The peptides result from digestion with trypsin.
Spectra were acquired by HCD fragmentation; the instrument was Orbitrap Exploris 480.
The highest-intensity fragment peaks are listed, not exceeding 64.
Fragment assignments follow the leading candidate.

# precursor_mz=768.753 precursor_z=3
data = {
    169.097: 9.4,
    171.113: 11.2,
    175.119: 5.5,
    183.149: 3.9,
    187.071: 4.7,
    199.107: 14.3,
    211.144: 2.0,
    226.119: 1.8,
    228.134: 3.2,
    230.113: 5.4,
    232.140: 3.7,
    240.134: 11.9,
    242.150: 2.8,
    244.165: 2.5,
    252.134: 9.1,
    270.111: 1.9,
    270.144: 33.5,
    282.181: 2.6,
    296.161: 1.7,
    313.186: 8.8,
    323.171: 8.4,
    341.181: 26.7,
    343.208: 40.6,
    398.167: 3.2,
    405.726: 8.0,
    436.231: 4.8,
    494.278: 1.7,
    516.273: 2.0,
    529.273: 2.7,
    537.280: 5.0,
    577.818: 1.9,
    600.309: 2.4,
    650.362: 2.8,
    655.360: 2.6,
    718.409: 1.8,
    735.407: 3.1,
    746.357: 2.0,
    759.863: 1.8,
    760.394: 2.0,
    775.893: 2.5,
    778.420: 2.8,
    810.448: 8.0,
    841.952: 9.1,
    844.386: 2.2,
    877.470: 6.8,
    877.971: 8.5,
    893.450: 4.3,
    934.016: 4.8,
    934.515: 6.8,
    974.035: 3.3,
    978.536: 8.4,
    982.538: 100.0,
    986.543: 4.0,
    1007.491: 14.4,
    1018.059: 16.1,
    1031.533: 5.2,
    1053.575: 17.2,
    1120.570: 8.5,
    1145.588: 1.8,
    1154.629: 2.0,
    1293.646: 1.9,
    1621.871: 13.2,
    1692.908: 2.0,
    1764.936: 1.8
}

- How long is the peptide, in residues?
  23 amino acid residues.

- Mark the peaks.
  - 175.12: y1 +R
- 343.21: y3 +PA
- 529.27: y5 +AD
- 600.31: y6 +A
- 810.45: y8 +PL
- 405.73: y8++
- 978.54: y10 +PA
- 841.95: y16++
- 877.47: y17++ +A
- 934.02: y18++ +I
- 982.54: y19++ +P
- 1018.06: y20++ +A
- 1053.58: y21++ +A
- 199.11: b2 +TP
- 270.14: b3 +A
- 341.18: b4 +A
- 252.13: b3-H2O
- 323.17: b4-H2O
- 171.11: a2
- 242.15: a3
- 313.19: a4
- 169.10: int. PA
- 183.15: int. PI-CO
- 187.07: int. AD
- 211.14: int. PI
- 226.12: int. PQ
- 240.13: int. PAA
- 282.18: int. API
- 877.97: y17++ isotope
- 934.52: y18++ isotope

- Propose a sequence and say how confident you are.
    TPAAPIAPRPQPEPAPLAADPAR, probability 0.99

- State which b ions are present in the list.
  b2, b3 and b4.